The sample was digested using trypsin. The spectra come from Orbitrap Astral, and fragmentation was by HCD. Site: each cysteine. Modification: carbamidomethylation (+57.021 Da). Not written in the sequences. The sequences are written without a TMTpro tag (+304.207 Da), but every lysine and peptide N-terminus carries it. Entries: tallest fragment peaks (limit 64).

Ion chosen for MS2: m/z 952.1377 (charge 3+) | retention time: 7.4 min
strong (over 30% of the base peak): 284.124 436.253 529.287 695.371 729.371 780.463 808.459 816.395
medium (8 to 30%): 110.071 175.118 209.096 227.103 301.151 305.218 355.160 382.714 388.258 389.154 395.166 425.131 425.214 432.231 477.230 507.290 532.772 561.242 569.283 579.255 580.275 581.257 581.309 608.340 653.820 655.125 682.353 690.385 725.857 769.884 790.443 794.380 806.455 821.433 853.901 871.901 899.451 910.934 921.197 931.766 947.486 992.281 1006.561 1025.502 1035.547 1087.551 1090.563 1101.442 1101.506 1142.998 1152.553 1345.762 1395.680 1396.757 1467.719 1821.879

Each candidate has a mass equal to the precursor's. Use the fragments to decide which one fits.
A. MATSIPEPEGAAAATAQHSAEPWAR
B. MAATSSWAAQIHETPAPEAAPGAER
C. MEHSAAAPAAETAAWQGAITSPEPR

Candidate A. For the b and y ions, the match counts are 14 for A, 3 for B and 2 for C.

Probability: 0.99
Annotated peaks:
110.071: immonium H
175.118: y1
227.103: internal PE
284.124: internal PEG
301.151: internal TAQ
355.160: internal PEGA
432.231: y3
436.253: b1
477.230: y8^2+
507.290: b2
529.287: y4
581.257: internal PEPEGA
608.340: b3
653.820: y12-H2O^2+
695.371: b4
729.371: y6
780.463: a5
790.443: b5-H2O
808.459: b5
816.395: y7
853.901: y17-NH3^2+
910.934: y18^2+
1152.553: y10
1395.680: y13